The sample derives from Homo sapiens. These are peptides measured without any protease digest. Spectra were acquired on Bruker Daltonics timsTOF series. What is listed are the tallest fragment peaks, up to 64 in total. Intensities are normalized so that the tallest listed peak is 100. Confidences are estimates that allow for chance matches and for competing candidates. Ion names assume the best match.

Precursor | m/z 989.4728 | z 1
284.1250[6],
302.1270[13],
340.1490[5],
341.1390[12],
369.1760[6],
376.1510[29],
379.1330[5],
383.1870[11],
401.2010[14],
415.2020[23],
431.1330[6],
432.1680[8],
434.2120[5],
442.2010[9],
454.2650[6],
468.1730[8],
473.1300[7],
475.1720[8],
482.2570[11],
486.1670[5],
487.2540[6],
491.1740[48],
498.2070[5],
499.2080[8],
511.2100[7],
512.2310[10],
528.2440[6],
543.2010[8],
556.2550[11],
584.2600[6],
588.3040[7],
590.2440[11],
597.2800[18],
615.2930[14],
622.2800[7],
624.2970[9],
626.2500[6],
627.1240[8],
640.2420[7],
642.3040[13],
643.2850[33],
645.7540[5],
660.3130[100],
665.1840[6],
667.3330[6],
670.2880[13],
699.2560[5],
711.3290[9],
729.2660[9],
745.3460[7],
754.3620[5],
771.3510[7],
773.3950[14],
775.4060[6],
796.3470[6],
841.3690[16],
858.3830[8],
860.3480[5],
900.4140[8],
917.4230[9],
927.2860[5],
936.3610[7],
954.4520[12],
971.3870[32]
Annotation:
341.1390	int PEN
432.1680	int ENTS
434.2120	y4+
556.2550	b5+
642.3040	y6-H2O+
643.2850	y6-NH3+
660.3130	y6+
670.2880	b6+
771.3510	b7+
773.3950	y7+
841.3690	b8-NH3+
858.3830	b8+
Rank 1: SELPENTSL
Estimated confidence: 99%
Monoisotopic mass: 988.4713 Da | Error: -5.8 ppm | Intensity explained: 32% | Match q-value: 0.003 | Source protein: SAM and SH3 domain-containing protein 1 (SASH1, O94885) | Residues: 1062-1070 | Neutral mass: 988.466 Da
Apparently also in the isolation window: AETVVDPEM, charge 1, m/z 990.44; its peaks: b3+ 302.1270, y3+ 376.1510, b4+ 401.2010, y4+ 491.1740, y5+ 590.2440, b6+ 615.2930